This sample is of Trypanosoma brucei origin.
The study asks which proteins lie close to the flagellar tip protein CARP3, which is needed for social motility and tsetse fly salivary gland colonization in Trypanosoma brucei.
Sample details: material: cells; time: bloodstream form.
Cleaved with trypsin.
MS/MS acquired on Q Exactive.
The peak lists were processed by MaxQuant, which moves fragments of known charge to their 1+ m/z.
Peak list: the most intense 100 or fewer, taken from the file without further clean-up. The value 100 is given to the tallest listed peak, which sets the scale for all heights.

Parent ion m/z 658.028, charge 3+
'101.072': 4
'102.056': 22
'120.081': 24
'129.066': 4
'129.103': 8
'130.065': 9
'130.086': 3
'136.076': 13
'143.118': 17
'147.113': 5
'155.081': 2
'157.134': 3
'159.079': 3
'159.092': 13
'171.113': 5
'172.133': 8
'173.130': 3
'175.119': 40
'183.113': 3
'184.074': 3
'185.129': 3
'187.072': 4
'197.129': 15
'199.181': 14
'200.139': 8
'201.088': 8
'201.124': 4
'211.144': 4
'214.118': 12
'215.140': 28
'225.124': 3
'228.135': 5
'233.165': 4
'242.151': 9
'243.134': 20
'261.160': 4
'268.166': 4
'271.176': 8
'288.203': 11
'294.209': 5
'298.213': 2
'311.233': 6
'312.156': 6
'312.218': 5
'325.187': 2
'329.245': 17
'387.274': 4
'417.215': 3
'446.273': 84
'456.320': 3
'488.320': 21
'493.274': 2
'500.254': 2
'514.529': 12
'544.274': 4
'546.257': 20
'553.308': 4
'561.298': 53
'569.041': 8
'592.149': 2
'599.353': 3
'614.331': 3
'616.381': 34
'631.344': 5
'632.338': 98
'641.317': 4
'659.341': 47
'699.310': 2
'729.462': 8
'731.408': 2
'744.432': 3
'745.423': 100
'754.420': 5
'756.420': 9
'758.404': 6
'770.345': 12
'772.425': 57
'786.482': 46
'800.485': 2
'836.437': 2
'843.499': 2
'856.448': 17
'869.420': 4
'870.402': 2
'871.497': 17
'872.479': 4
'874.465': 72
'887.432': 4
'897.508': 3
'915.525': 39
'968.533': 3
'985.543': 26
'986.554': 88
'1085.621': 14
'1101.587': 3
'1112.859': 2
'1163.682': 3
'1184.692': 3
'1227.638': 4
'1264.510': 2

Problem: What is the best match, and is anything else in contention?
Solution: LPTFAEIVNIELADGTLR 99%

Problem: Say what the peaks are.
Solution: 102.06 = imm E; 120.08 = imm F; 157.13 = int(LA-CO); 175.12 = y1; 185.13 = int(LA); 187.07 = int(AD); 197.13 = int(TL-H2O); 200.14 = int(NI-CO); 201.09 = int(AE); 211.14 = b2; 214.12 = int(VN); 215.14 = int(TL); 225.12 = int(EI-H2O); 228.14 = int(NI); 243.13 = int(EI); 271.18 = y2-NH3; 288.20 = y2; 417.22 = int(PTFA); 446.27 = y4; 544.27 = y5-NH3; 546.26 = int(PTFAE); 561.30 = y5; 614.33 = y6-H2O; 632.34 = y6; 659.34 = int(PTFAEI); 744.43 = a7; 745.42 = y7; 754.42 = b7-H2O; 772.43 = b7; 843.50 = a8; 856.45 = y8-H2O; 871.50 = b8; 872.48 = y16-H2O^2+; 874.47 = y8; 985.54 = b9; 1101.59 = y10

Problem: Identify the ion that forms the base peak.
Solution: The peak at m/z 745.423 comes from y7, that is, the last 7 residues (LADGTLR), charge 1+.

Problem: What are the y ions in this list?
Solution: y1, y2, y4, y5, y6, y7, y8 and y10.

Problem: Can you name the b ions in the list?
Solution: b2, b7, b8 and b9.